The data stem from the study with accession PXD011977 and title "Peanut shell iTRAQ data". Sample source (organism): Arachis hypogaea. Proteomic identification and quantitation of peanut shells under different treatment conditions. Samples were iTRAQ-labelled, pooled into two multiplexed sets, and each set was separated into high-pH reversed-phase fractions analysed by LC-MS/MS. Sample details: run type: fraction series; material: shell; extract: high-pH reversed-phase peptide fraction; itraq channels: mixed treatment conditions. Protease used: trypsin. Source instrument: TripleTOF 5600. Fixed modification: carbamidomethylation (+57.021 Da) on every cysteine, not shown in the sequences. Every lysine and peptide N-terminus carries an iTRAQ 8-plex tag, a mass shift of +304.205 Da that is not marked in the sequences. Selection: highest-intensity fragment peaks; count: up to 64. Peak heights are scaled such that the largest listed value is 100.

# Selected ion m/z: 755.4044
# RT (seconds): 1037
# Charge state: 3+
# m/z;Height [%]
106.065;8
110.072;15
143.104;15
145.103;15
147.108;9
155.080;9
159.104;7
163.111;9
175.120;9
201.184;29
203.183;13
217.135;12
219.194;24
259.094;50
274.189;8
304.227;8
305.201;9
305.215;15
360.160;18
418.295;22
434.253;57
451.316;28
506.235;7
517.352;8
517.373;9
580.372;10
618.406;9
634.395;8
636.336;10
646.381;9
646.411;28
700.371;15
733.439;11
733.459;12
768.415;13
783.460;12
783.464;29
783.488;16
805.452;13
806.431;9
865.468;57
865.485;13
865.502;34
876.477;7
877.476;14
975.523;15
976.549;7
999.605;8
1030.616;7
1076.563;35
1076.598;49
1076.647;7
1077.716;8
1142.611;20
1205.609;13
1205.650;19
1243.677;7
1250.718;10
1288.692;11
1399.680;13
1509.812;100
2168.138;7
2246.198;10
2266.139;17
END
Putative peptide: LVEHPFDEQPGMEK
Estimated confidence: high, 99%
Elemental formula: C87[13C]14H158N24[15N]2O30S
Precursor error: +6.4 ppm
Intensity explained: 25%
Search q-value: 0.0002
Order not shown by the fragments: P5-D7, G11-M12
Identified fragments:
immonium H: 110.072
b1: 418.295
y1: 451.316
b2: 517.373
y2: 580.372
a3: 618.406
b8^2: 636.336
b3: 646.411
b9^2: 700.371
y4: 768.415
b4: 783.464
y5: 865.468
y6-18: 975.523
b7: 1142.611